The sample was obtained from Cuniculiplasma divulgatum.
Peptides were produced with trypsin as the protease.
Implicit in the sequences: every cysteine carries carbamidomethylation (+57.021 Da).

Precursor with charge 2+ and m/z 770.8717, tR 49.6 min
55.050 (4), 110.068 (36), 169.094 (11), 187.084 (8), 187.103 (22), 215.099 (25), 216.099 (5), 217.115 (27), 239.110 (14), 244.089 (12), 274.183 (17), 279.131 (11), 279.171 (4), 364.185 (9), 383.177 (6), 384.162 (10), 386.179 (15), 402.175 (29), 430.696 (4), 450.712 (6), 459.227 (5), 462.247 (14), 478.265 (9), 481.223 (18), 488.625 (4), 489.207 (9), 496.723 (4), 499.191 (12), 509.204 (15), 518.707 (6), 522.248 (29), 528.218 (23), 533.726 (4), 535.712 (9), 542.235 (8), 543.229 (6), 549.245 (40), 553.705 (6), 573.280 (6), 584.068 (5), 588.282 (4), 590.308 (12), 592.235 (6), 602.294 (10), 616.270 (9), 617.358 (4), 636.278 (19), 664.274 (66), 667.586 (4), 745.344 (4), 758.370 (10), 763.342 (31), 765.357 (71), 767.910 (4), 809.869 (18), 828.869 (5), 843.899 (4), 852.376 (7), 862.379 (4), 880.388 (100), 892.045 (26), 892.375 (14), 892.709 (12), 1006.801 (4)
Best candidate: EIDHDLEVQGMVR
Estimated probability: 90%
Mods: none
Elemental formula: C64H105N19O23S
Precursor mass error: -4.1 ppm
Matched intensity: 6%
Cleavages seen: 4 of 12
Source protein: Isoleucine--tRNA ligase (ileS, A0A1N5V1Q6)
Residues: 932-944
Observed mass: 1539.729 Da
Fragment ions: 274.183 is y2+ | 462.247 is y4+ | 573.280 is y5-NH3+ | 590.308 is y5+ | 592.235 is b5-H2O+ | 852.376 is b7+